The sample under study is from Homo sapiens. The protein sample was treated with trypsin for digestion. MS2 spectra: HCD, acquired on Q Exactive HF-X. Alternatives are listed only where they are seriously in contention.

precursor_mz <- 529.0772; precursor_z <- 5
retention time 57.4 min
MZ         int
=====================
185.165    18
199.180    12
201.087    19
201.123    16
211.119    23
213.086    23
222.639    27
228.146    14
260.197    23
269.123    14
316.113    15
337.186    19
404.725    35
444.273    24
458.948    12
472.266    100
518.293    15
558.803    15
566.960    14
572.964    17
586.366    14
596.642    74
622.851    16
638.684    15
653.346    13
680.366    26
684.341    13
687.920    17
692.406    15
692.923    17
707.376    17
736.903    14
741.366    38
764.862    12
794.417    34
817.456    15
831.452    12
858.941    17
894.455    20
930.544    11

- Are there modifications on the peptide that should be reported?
  No, none to report.

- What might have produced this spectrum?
  1) ARPFPDGLAEDIDKGEVSARQELK (prob. 99%)

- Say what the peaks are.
  b4 472.266
y16+++ 596.642
b7 741.366
y14++ 794.417
y12++ 680.366
a4 444.273
b2-NH3 211.119
int PD 213.086
y2 260.197
y16++ 894.455
int AE 201.087
y15+++ 572.964
y15++ 858.941
y11++ 622.851
int AED 316.113
y10++ 558.803
y13++ 736.903
b2 228.146
b6 684.341
y18+++ 653.346
y8 930.544